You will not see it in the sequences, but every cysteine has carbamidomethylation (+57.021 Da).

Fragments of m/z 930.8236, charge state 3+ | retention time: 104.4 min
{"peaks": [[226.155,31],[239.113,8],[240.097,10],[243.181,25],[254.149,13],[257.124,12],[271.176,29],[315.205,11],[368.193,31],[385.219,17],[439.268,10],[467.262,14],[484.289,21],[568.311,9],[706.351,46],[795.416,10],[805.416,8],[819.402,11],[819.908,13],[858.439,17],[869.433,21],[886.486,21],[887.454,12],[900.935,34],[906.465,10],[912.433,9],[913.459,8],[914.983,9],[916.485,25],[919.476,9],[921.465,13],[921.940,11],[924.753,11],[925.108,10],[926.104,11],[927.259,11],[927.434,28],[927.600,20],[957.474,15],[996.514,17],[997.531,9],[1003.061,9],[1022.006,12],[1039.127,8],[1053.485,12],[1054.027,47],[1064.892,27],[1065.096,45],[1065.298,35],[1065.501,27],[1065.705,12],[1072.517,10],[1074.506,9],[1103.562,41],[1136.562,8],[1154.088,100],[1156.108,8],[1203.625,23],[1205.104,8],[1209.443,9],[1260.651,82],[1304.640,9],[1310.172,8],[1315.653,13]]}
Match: K(+43.01)VNVTVDYIRPASPATETVPAFSER (favoured, 65%); alternatively (+43.01)-KVNVTVDYIRPASPATETVPAFSER (outside chance, 30%)
Protein's organism: Homo sapiens
Neutral mass: 2789.449 Da
Matched peaks (first sequence): a2 = 243.181, b2-NH3 = 254.149, b2 = 271.176, b3-NH3 = 368.193, b3 = 385.219, b4-NH3 = 467.262, b4 = 484.289, b5-NH3 = 568.311, y6 = 706.351, y7 = 805.416, y16++ = 858.439, y8 = 906.465, y17++ = 914.983, y18++ = 996.514, y19++ = 1054.027, y20++ = 1103.562, y10 = 1136.562, y21++ = 1154.088, y22++ = 1203.625, y23++ = 1260.651, y12 = 1304.640, y24++ = 1310.172

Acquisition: Sample species: Homo sapiens. Recorded for this sample: material: glioblastoma cell line cells. Ion dissociation was performed by HCD.